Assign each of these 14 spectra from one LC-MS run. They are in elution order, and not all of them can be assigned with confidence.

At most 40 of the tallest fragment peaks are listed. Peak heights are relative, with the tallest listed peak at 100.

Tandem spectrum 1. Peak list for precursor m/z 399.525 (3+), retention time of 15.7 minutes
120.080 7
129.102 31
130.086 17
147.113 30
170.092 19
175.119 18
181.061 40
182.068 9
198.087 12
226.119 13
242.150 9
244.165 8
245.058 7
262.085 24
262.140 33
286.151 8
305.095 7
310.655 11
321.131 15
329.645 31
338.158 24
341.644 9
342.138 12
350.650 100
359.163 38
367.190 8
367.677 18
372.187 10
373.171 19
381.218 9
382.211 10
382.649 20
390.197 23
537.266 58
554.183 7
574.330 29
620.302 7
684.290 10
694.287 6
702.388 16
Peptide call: NIGGSETFQDK picked at isotope +1 - 90%
Annotated peaks: 147.113 y1, 262.140 y2, 390.197 y3, 537.266 y4, 129.102 y1-H2O, 130.086 y1-NH3, 372.187 y3-H2O, 373.171 y3-NH3, 620.302 y5-H2O, 310.655 y5-H2O^2, 120.080 imm. F

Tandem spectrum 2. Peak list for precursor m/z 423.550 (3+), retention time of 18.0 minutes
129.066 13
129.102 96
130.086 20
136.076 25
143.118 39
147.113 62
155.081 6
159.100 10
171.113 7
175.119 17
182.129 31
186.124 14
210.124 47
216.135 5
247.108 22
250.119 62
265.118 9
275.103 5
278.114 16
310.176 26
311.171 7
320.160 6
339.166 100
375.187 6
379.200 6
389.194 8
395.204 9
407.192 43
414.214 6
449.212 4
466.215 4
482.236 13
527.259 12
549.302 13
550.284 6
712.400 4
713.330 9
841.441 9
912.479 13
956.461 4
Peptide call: SKPDKYNFNR - 90%
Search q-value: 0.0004; Specificity: one end was not made by the enzyme
Annotated peaks: 175.119 y1, 713.330 y5, 841.441 y6, 956.461 y7, 527.259 y8^2, 216.135 b2, 482.236 b8-NH3^2, 136.076 imm. Y

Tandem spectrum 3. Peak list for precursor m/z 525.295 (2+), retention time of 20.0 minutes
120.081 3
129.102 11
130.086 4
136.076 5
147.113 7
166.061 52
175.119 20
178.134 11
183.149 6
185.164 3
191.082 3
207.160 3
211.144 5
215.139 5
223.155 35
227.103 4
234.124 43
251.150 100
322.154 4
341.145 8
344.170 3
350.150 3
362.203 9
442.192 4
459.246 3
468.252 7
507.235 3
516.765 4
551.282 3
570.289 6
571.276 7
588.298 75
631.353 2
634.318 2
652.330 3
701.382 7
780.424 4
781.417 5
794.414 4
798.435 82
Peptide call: LHPLPENTK picked at isotope +1 - 99%
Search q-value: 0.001
Annotated peaks: 147.113 y1, 362.203 y3, 588.298 y5, 701.382 y6, 798.435 y7, 468.252 y8^2, 251.150 b2, 129.102 y1-H2O, 130.086 y1-NH3, 570.289 y5-H2O, 571.276 y5-NH3, 780.424 y7-H2O, 459.246 y8-H2O^2, 223.155 a2, 183.149 int(PL-CO), 211.144 int(PL), 227.103 int(PE), 341.145 int(PEN), 442.192 int(PENT), 551.282 int(PLPEN), 652.330 int(PLPENT)

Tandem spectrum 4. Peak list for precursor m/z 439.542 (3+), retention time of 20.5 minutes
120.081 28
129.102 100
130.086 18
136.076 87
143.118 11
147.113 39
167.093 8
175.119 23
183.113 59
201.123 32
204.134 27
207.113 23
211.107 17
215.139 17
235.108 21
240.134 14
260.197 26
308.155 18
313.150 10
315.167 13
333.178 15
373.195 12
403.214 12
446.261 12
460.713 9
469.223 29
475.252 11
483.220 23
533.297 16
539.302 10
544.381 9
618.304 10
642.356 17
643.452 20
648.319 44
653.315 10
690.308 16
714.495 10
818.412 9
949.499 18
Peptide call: GREYHQGHYGL - 30%; else SM[Oxidation]FC[Carbamidomethyl]RMEVLK - 10%
Annotated peaks, taking the likeliest candidate: 483.220 b8^2, 313.150 b5-H2O^2, 136.076 imm. Y

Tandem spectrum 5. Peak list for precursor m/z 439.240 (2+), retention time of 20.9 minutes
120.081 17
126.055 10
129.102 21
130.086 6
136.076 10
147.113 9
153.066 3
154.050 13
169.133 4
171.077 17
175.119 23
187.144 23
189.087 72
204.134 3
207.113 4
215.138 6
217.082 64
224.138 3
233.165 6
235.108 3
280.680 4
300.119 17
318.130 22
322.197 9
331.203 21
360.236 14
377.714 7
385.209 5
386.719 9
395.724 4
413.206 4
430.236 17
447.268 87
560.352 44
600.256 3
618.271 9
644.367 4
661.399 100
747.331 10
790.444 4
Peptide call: SETISGKR - 99%
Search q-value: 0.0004; Specificity: one end was not made by the enzyme
Annotated peaks: 175.119 y1, 360.236 y3, 447.268 y4, 224.138 y4^2, 560.352 y5, 280.680 y5^2, 661.399 y6, 331.203 y6^2, 790.444 y7, 395.724 y7^2, 217.082 b2, 318.130 b3, 644.367 y6-NH3, 322.197 y6-H2O^2, 386.719 y7-H2O^2, 300.119 b3-H2O, 413.206 b4-H2O, 189.087 a2, 430.236 parent-H2O^2, 187.144 int(TI-CO), 215.138 int(TI)

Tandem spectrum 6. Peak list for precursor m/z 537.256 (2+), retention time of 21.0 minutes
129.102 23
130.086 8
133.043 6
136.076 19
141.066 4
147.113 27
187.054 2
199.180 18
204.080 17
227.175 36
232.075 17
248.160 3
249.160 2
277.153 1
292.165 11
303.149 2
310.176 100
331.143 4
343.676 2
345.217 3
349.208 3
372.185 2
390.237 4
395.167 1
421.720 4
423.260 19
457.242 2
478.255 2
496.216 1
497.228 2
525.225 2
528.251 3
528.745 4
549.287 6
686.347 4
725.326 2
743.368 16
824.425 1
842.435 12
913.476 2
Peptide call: C[Carbamidomethyl]AVGHAETTK - 99%
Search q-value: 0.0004; Specificity: one end was not made by the enzyme
Annotated peaks: 147.113 y1, 248.160 y2, 349.208 y3, 478.255 y4, 549.287 y5, 686.347 y6, 343.676 y6^2, 743.368 y7, 372.185 y7^2, 842.435 y8, 421.720 y8^2, 913.476 y9, 457.242 y9^2, 232.075 b2, 331.143 b3, 525.225 b5, 129.102 y1-H2O, 130.086 y1-NH3, 824.425 y8-H2O, 133.043 a1, 204.080 a2, 303.149 a3, 497.228 a5, 528.251 parent-H2O^2, 528.745 parent-NH3^2, 395.167 int(GHAE)

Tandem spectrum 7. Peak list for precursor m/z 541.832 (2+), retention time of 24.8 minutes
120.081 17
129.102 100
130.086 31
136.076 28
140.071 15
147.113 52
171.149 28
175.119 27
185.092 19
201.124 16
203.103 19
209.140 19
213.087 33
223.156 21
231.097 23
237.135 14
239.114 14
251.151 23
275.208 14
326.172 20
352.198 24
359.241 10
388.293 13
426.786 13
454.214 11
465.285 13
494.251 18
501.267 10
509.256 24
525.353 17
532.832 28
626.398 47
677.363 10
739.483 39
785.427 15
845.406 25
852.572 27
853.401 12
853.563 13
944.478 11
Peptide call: ETLLTHLKK - 99%
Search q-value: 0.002; Specificity: one end was not made by the enzyme
Annotated peaks: 147.113 y1, 275.208 y2, 388.293 y3, 525.353 y4, 626.398 y5, 739.483 y6, 852.572 y7, 426.786 y7^2, 231.097 b2, 129.102 y1-H2O, 130.086 y1-NH3, 213.087 b2-H2O, 326.172 b3-H2O, 677.363 b6-H2O, 203.103 a2, 532.832 parent-H2O^2, 223.156 int(HL-CO), 239.114 int(TH), 251.151 int(HL), 352.198 int(LTH), 465.285 int(LLTH)

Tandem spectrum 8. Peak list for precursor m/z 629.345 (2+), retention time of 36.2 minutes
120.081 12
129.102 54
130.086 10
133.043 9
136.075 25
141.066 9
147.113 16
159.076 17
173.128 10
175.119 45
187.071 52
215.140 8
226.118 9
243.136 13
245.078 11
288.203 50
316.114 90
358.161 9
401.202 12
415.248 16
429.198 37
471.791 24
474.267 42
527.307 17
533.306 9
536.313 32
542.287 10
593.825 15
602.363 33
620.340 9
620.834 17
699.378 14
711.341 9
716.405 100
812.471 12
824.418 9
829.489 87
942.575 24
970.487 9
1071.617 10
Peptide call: ADELLNKGEIR - 99%
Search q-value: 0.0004; Specificity: one end was not made by the enzyme
Annotated peaks: 175.119 y1, 288.203 y2, 474.267 y4, 602.363 y5, 716.405 y6, 829.489 y7, 415.248 y7^2, 942.575 y8, 471.791 y8^2, 1071.617 y9, 536.313 y9^2, 593.825 y10^2, 187.071 b2, 316.114 b3, 429.198 b4, 542.287 b5, 970.487 b9, 699.378 y6-NH3, 527.307 y9-H2O^2, 824.418 b8-NH3, 159.076 a2, 401.202 a4, 620.340 parent-H2O^2, 620.834 parent-NH3^2, 215.140 int(EL-CO), 243.136 int(EL), 245.078 int(DE), 358.161 int(DEL)

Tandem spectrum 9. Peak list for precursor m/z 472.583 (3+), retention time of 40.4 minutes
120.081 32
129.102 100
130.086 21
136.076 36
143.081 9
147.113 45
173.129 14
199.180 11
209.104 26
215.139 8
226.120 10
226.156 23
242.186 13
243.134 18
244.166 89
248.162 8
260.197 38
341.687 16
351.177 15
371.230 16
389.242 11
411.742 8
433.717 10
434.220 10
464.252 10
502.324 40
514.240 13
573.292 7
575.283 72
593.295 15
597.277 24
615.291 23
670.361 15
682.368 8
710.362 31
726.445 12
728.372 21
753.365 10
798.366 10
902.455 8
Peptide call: AAAHYTLIE[Dehydrated]GYPK - 75%
Annotated peaks: 147.113 y1, 244.166 y2, 464.252 y4, 575.283 y5, 143.081 b2, 351.177 b4, 514.240 b5, 615.291 b6, 728.372 b7, 129.102 y1-H2O, 130.086 y1-NH3, 226.156 y2-H2O, 670.361 y6-H2O, 593.295 y10-NH3^2, 597.277 b6-H2O, 710.362 b7-H2O, 209.104 int(AH), 215.139 int(TL), 136.076 imm. Y

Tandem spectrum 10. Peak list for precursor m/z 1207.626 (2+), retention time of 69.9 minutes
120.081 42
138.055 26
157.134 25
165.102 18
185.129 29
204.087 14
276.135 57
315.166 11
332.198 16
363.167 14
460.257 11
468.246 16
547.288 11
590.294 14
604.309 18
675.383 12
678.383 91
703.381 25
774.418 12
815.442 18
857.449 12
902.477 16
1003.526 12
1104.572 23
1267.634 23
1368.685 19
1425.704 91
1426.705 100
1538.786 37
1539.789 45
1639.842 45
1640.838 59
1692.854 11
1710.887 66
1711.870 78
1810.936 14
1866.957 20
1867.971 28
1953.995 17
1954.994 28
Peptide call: AIFQSGVATLGTYTTSHPLSYAK picked at isotope +1 - 99%
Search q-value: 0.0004
Annotated peaks: 468.246 y4, 678.383 y6, 815.442 y7, 902.477 y8, 1003.526 y9, 1104.572 y10, 1267.634 y11, 1368.685 y12, 1425.704 y13, 1538.786 y14, 1639.842 y15, 1710.887 y16, 1866.957 y18, 1953.995 y19, 185.129 b2, 332.198 b3, 460.257 b4, 547.288 b5, 604.309 b6, 703.381 b7, 774.418 b8, 1692.854 y16-H2O, 857.449 b9-H2O, 157.134 a2, 675.383 a7, 276.135 int(FQ), 315.166 int(SGVA), 363.167 int(FQS), 120.081 imm. F, 1426.705 y13+i, 1539.789 y14+i, 1640.838 y15+i, 1867.971 y18+i, 1954.994 y19+i

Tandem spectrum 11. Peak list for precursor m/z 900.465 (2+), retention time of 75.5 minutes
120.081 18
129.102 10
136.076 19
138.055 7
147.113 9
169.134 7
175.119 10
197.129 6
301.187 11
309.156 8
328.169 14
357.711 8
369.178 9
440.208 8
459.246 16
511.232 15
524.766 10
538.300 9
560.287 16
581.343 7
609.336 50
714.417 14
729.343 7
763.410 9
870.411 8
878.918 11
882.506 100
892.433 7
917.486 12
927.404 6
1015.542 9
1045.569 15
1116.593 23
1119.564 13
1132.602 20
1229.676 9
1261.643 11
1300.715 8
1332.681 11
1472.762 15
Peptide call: MPVGDAITGN[Deamidated]QILDQVK - 35%; else MPVGDAITGNQ[Deamidated]ILDQVK - 25%; else MPVGDAITGNQILDQ[Deamidated]VK - 20%
Annotated peaks, taking the likeliest candidate: 147.113 y1, 1015.542 y9, 1116.593 y10, 1229.676 y11, 1300.715 y12, 1472.762 y14, 328.169 b3, 129.102 y1-H2O

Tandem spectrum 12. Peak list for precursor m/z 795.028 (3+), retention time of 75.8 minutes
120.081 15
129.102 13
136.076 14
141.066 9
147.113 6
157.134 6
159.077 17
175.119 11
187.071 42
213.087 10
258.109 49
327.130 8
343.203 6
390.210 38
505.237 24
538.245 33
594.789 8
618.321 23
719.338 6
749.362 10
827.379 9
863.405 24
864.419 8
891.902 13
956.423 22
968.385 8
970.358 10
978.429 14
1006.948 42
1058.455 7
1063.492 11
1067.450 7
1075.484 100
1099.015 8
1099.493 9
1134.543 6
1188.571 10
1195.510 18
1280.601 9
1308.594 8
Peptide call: GEALTEETDVQLPDNMIDGSAR plus a sodium ion in place of a proton (+21.982 Da), site not determined - 90%
Annotated peaks: 175.119 y1, 390.210 y4, 505.237 y5, 618.321 y6, 749.362 y7, 863.405 y8, 978.429 y9, 1075.484 y10, 538.245 y10^2, 1188.571 y11, 594.789 y11^2, 827.379 y15^2, 891.902 y16^2, 956.423 y17^2, 1006.948 y18^2, 1063.492 y19^2, 1099.015 y20^2, 187.071 b2, 258.109 b3, 968.385 b9, 1067.450 b10, 1195.510 b11, 1308.594 b12, 1058.455 y10-NH3, 159.077 a2, 1280.601 a12, 213.087 int(PD), 327.130 int(PDN)

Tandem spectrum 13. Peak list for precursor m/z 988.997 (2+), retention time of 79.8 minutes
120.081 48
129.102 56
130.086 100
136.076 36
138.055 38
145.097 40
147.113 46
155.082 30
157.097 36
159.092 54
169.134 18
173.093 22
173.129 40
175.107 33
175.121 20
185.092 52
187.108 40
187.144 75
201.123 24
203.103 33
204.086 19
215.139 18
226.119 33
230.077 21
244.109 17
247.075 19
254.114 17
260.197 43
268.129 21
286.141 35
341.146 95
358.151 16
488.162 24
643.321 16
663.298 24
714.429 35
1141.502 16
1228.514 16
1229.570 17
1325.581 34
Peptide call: DNEEWQQSMKDVLIIK picked at isotope +1 - 65%
Annotated peaks: 147.113 y1, 260.197 y2, 230.077 b2, 488.162 b4, 129.102 y1-H2O, 130.086 y1-NH3, 159.092 imm. W

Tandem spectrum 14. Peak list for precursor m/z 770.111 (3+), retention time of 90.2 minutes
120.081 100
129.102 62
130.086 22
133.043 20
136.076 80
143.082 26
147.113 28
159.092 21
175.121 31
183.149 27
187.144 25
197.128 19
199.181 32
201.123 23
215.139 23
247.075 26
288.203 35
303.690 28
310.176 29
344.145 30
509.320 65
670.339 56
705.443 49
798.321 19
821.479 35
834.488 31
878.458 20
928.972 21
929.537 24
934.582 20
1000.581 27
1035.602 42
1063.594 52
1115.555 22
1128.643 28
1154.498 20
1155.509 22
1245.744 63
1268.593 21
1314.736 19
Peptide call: RPAAIPVQ[Deamidated]TQPLTLGILLDYK - 85%
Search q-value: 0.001
Annotated peaks: 147.113 y1, 310.176 y2, 821.479 y7, 1035.602 y9, 1245.744 y11, 509.320 b5, 303.690 b6^2, 705.443 b7, 834.488 b8, 1063.594 b10, 129.102 y1-H2O, 130.086 y1-NH3, 136.076 imm. Y

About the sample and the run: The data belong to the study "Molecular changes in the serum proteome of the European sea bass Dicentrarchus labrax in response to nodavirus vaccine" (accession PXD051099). The origin of the sample is Dicentrarchus labrax. Sample details: material: blood serum. Protease used: trypsin. For these measurements the instrument was Orbitrap Exploris 480.